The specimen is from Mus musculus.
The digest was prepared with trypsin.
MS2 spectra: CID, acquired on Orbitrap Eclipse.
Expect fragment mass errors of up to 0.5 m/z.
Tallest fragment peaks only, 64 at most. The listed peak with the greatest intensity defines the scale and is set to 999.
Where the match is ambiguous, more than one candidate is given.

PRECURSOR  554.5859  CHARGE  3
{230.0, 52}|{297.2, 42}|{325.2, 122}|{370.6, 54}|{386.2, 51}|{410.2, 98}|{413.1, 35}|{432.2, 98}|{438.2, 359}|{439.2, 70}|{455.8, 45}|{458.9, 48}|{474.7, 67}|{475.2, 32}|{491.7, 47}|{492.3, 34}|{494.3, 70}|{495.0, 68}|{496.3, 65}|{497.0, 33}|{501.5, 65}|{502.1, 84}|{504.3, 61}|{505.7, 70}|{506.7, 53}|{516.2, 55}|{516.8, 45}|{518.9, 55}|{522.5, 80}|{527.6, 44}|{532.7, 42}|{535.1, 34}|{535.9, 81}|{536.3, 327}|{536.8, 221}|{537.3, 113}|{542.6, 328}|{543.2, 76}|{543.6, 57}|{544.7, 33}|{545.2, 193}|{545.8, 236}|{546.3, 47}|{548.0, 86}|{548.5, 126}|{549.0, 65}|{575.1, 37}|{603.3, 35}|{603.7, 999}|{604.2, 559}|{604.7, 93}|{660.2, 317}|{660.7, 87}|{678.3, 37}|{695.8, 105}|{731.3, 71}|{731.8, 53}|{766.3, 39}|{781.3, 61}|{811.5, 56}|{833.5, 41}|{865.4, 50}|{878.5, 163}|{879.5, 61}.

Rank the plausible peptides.
EAAALGSHGSCSSEVEK - firm

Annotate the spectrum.
y4	504.3
y6	678.3
y7	781.3
y12++	603.7
y13++	660.2
y14++	695.8
y15++	731.3
b12++	536.3
b4-H2O	325.2
b5-H2O	438.2
b10-H2O++	432.2
b5-H2O isotope	439.2

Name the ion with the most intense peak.
Peak m/z 603.7 -> y12++: the last 12 residues (GSHGSCSSEVEK), charge 2+.

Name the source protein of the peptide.
V-type proton ATPase subunit G 1 (Atp6v1g1, Q9CR51), residues 59 to 75.